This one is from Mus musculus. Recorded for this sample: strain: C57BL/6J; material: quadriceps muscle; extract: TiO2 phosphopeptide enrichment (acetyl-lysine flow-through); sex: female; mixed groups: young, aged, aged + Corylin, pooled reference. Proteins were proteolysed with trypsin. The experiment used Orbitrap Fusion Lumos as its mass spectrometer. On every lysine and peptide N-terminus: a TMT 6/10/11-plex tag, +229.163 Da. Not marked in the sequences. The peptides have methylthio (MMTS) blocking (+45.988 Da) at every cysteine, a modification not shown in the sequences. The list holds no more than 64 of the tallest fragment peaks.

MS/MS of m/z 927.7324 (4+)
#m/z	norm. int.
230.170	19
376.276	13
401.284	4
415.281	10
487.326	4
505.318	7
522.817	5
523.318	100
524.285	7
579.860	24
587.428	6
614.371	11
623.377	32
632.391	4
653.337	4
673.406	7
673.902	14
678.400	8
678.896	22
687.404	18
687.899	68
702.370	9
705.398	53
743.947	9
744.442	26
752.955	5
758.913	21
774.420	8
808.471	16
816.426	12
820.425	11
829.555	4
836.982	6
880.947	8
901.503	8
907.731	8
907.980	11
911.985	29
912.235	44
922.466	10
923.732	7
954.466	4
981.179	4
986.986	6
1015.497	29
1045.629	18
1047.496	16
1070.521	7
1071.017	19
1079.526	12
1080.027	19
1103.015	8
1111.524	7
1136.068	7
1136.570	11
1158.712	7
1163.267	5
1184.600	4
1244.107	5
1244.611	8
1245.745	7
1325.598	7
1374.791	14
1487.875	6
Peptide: KLETDISQIQGEM[+15.9949]EDIVQEARN[+0.9840]AEEK - near certain, 98%
Theoretical neutral mass: 3706.9180 Da; Mass error: -4.7 ppm; Share of listed intensity explained: 59%; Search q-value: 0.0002
Labelled peaks: {"230.170": "cleaved tag", "376.276": "y1", "415.281": "b3++", "505.318": "y2", "523.318": "b5++", "524.285": "y7++", "579.860": "b6++", "587.428": "b1", "614.371": "b7-H2O++", "623.377": "b7++", "678.400": "b8-H2O++", "678.896": "b8-NH3++", "687.404": "b8++", "702.370": "y10++", "705.398": "y4", "743.947": "b9++", "758.913": "y11++", "816.426": "y12++", "820.425": "y5", "829.555": "b3", "880.947": "y13++", "922.466": "y14-CH4SO++", "954.466": "y14++", "1015.497": "y16-CH4SO++", "1045.629": "b5", "1047.496": "y16++", "1079.526": "y17-CH4SO++", "1080.027": "y17-CH4SO++ 13C", "1103.015": "y17-NH3++", "1111.524": "y17++", "1158.712": "b6", "1245.745": "b7"}